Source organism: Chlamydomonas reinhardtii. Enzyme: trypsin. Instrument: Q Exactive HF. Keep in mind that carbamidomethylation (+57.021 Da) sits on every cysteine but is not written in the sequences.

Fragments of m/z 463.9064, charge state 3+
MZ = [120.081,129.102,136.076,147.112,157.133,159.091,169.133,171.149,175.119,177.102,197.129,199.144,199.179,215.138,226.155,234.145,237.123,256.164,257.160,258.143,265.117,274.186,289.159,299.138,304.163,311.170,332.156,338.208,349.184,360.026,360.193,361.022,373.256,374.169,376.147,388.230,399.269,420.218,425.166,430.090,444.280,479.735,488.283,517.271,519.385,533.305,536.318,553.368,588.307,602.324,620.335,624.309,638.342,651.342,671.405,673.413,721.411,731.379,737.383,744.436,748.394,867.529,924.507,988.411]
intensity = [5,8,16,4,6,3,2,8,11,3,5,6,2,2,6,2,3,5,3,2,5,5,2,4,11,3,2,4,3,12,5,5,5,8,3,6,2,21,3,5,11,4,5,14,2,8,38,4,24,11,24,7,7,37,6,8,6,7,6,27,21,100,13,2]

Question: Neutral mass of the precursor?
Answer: That works out to 1388.697 Da: (m/z − 1.00728) × 3.

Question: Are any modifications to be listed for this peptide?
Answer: No, none.

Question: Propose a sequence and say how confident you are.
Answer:
1. LTYYTPDYVVR (confident)

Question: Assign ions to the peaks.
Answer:
136.076  imm(Y)
175.119  y1
197.129  b2-H2O
215.138  b2
257.160  y2-NH3
274.186  y2
360.193  b3-H2O
373.256  y3
376.147  internal PDY
536.318  y4
624.309  b5-H2O
651.342  y5
731.379  y6-NH3
748.394  y6

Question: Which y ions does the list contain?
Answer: y1, y2, y3, y4, y5 and y6.

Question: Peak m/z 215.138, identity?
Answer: The ion b2 gives the peak at m/z 215.138; it corresponds to the first 2 residues (LT), charge 1+.

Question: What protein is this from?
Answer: Ribulose bisphosphate carboxylase large chain (rbcL, P00877), residues 22 to 32.

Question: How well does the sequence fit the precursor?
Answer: The calculated m/z equals 463.9065; accordingly, the error equals -0.2 ppm.